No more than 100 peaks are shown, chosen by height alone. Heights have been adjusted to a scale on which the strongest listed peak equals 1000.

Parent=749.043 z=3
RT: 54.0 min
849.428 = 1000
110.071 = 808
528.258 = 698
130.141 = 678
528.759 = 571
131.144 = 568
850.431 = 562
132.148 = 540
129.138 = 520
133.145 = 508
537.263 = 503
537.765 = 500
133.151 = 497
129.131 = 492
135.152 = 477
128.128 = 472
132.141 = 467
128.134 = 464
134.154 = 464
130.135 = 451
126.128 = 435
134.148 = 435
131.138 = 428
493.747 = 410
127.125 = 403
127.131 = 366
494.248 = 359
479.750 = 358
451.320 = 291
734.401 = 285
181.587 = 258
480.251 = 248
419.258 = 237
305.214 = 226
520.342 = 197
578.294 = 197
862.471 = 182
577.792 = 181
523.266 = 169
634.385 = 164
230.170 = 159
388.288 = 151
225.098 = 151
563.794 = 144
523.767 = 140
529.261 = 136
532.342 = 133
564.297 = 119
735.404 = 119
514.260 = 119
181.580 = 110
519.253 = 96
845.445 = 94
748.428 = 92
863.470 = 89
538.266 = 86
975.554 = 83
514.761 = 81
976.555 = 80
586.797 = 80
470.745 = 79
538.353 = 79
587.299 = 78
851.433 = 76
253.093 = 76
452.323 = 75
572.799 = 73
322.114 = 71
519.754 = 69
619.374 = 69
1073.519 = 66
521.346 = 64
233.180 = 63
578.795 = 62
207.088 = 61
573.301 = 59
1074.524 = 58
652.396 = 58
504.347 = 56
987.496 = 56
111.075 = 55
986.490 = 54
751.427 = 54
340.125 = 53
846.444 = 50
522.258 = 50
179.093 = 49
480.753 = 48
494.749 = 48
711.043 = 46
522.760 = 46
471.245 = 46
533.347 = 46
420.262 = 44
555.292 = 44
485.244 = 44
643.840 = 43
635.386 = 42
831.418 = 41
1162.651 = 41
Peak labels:
451.32  y1+ +K[+304.2071]
419.26  b1+ +[+304.2071]-N
532.34  b2+ +I
619.37  b3+ +S
734.40  b4+ +D
849.43  b5+ +D
986.49  b6+ +H
493.75  b6++
1073.52  b7+ +S
537.26  b7++
586.80  b8++ +V
520.34  y2-H3PO4+
634.39  y3-H3PO4+
862.47  y5-H3PO4+
975.55  y6-H3PO4+
831.42  b5-H2O+
528.26  b7-H2O++
577.79  b8-H2O++
504.35  a2+
207.09  internal-HS-H2O
225.10  internal-HS
253.09  internal-DH
322.11  internal-DHS-H2O
340.13  internal-DHS
110.07  imm. H
305.21  cleaved tag
126.13  reporter ion
127.13  reporter ion
127.13  reporter ion
128.13  reporter ion
128.13  reporter ion
129.13  reporter ion
129.14  reporter ion
130.14  reporter ion
130.14  reporter ion
131.14  reporter ion
131.14  reporter ion
132.14  reporter ion
132.15  reporter ion
133.15  reporter ion
133.15  reporter ion
134.15  reporter ion
134.15  reporter ion
135.15  reporter ion
111.08  imm. H 13C
420.26  b1+ 13C
452.32  y1+ 13C
494.25  b6++ 13C
494.75  b6++ 13C2
521.35  y2-H3PO4+ 13C
528.76  b7-H2O++ 13C
529.26  b7-H2O++ 13C2
533.35  b2+ 13C
537.77  b7++ 13C
538.27  b7++ 13C2
578.29  b8-H2O++ 13C
578.80  b8-H2O++ 13C2
587.30  b8++ 13C
635.39  y3-H3PO4+ 13C
735.40  b4+ 13C
850.43  b5+ 13C
851.43  b5+ 13C2
863.47  y5-H3PO4+ 13C
976.56  y6-H3PO4+ 13C
987.50  b6+ 13C
1074.52  b7+ 13C
Sequences that fit: {"[+304.2071]-NISDDHSVLNNNS[+79.9663]K[+304.2071]": 0.55, "[+304.2071]-NISDDHS[+79.9663]VLNNNSK[+304.2071]": 0.40}
Taxon: Plasmodium falciparum
Precursor neutral mass: 2244.107 Da

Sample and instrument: The biological material was derived from Plasmodium falciparum 3D7. The study examines how stimulation loop phosphorylation (T695) and cGMP binding regulate the Plasmodium falciparum cGMP-dependent protein kinase PKG during egress. Schizonts from a PKG-GFP control line and rapamycin-treated T695A and T695E mutant lines were synchronised with compound 2, released for 15 minutes, and profiled by TMTpro 18-plex phosphoproteomics. All conditions are mixed in each run. Conditions of this sample: strain: 3D7; material: schizonts; treatment: compound 2 for 2 h then washout for 15 min; extract: phosphopeptides (SMOAC TiO2 and Fe-NTA), high pH reversed-phase fraction; tmt mix: PKG-GFP control, pkg T695A and pkg T695E lines (rapamycin treated), 3 biological x 2 technical replicates; fraction: 4. The proteins were cleaved with trypsin. Note that the data were acquired on Orbitrap Eclipse with HCD fragmentation.